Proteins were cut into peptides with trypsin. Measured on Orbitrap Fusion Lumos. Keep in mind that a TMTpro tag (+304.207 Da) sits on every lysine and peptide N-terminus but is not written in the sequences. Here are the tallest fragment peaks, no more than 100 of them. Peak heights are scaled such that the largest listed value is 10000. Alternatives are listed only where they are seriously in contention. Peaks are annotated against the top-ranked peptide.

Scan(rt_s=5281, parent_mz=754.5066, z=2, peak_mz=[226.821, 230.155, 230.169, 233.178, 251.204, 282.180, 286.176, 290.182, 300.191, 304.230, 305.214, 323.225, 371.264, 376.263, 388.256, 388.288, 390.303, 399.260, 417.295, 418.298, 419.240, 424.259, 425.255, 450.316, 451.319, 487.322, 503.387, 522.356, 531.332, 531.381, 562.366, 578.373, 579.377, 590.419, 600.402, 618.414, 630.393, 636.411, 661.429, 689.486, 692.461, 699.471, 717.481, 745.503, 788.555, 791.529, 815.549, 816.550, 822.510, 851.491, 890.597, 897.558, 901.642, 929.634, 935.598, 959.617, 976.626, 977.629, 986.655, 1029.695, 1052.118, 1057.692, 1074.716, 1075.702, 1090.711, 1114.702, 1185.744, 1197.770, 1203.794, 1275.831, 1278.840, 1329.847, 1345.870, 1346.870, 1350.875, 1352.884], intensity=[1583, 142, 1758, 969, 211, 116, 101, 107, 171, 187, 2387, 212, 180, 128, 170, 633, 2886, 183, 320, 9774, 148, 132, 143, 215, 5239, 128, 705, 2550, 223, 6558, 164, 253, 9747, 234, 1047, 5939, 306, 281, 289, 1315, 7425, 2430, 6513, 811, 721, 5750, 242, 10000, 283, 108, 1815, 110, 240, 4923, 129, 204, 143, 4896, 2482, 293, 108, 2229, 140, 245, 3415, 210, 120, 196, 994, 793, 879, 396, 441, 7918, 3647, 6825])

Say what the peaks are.
y1	451.32
y2	522.36
y3	579.38
y4	692.46
y5	791.53
y6	890.60
y7	977.63
y8	1090.71
b1	418.30
b2	531.38
b3	618.41
b4	717.48
b5	816.55
b6	929.63
b7	986.66
b8	1057.69
y7-18	959.62
b3-18	600.40
b4-18	699.47
a1	390.30
a2	503.39
a3	590.42
a4	689.49
a5	788.56
a6	901.64
a8	1029.70
parent-18(2+)	745.50
int(ISV-18)	282.18
int(SVV)	286.18
int(ISV)	300.19
int(ISVV)	399.26
tag ion	305.21

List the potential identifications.
LISVVLGAK
Probability: 99%

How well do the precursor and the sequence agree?
The calculated m/z is 754.5070, so the error is -0.5 ppm.

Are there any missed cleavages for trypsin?
Zero missed sites.

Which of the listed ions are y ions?
y1, y2, y3, y4, y5, y6, y7 and y8.